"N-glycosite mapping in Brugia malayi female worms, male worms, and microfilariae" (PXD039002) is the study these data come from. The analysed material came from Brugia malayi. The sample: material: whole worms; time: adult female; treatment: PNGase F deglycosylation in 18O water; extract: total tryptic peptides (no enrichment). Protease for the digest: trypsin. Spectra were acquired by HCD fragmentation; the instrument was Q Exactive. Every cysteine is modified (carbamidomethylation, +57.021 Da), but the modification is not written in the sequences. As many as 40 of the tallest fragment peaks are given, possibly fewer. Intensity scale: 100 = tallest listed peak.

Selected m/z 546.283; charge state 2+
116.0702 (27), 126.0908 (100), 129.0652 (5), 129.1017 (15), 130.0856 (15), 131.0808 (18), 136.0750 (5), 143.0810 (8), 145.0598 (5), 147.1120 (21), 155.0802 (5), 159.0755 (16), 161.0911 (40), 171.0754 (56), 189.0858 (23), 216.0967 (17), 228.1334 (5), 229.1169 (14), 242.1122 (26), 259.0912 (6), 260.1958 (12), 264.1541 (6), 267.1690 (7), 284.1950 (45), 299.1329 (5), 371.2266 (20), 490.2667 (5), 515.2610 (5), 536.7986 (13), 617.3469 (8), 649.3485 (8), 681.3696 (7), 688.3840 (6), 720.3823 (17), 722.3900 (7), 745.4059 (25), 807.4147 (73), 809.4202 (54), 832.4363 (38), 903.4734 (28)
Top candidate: TSASGAVEEIK
Probability: 99%
Lower-ranked matches: nothing close
Formula: C45H78N12O19
Explained intensity: 43%
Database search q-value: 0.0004
Precursor neutral mass: 1090.551 Da
Stretches of unproven order: T1-S2, V7-E9
Annotation:
mz,ion
129.1017,y1-H2O
130.0856,y1-NH3
147.1120,y1
161.0911,a2
171.0754,b2-H2O
189.0858,b2
216.0967,int. ASG
228.1334,int. GAV
242.1122,b3-H2O
260.1958,y2
371.2266,y3-H2O
617.3469,y5
688.3840,y6
745.4059,y7
832.4363,y8
903.4734,y9